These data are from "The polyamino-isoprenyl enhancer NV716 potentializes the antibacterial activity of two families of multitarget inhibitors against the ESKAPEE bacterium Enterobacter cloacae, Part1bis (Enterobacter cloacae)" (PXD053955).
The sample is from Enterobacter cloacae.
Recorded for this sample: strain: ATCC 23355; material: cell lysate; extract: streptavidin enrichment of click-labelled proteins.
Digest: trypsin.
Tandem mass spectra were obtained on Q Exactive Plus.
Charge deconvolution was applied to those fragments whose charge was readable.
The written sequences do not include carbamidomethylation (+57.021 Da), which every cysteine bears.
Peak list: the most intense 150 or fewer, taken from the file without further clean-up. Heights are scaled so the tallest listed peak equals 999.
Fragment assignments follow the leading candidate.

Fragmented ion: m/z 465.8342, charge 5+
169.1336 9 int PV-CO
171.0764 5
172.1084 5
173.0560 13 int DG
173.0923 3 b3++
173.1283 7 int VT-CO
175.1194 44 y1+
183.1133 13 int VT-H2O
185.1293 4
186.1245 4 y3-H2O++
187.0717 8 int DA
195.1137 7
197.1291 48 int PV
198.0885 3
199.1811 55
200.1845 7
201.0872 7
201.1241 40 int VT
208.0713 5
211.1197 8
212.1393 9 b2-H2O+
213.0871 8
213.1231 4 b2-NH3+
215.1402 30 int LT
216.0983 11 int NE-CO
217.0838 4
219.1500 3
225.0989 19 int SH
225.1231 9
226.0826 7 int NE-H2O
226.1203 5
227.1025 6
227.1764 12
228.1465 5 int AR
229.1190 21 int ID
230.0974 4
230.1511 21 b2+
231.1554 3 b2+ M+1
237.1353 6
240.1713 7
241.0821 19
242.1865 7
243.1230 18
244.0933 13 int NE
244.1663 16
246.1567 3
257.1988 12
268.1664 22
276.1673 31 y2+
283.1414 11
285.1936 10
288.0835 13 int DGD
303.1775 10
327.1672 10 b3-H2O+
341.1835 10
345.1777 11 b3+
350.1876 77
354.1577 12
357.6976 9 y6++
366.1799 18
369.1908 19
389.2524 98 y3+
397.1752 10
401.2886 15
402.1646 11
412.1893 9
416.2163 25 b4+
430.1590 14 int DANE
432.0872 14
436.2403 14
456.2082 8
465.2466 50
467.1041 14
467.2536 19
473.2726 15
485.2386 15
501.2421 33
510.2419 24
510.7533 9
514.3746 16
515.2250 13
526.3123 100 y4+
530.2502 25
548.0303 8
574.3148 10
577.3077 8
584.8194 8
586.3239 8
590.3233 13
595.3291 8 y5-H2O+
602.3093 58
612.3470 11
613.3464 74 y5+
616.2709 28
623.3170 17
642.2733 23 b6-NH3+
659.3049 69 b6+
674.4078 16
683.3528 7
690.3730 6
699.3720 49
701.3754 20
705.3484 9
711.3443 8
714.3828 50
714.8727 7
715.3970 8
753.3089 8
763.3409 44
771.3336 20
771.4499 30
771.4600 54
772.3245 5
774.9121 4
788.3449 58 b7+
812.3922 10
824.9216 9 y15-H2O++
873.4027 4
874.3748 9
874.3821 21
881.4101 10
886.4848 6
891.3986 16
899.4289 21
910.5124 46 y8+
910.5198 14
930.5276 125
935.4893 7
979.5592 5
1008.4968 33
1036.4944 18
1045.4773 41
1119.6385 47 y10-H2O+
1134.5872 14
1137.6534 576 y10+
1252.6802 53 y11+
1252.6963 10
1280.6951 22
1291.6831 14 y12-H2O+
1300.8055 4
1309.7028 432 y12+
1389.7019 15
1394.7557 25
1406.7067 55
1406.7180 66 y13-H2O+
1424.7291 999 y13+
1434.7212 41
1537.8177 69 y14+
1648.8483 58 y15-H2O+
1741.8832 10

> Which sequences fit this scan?
* TKDANEEIDGDARPVTSHLTR | confident

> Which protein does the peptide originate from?
Dyp-type peroxidase (HWQ14_11595, A0A7H8UED5), residues 198 to 218; number of other genes with the same peptide: 1.

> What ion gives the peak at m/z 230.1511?
At m/z 230.1511: b2+, corresponding to the first 2 residues (TK), charge 1+.